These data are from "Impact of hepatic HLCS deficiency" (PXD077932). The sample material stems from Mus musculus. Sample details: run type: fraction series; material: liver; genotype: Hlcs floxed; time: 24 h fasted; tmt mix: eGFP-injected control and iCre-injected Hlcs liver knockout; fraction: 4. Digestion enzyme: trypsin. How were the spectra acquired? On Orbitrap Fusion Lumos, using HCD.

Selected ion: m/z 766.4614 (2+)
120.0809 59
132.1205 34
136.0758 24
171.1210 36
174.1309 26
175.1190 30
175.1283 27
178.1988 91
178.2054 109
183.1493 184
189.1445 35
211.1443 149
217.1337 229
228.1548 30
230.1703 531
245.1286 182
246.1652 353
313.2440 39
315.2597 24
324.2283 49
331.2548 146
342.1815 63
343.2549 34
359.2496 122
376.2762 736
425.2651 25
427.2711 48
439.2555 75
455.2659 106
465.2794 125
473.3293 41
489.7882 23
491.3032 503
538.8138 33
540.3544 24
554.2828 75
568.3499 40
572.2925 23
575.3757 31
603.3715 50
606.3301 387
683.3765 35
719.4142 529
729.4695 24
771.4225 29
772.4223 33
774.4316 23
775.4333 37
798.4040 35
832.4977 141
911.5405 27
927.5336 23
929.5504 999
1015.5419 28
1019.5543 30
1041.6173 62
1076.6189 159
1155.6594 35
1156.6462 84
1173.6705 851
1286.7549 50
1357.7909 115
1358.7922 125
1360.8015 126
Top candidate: no peptide assigned
Precursor neutral mass: 1530.908 Da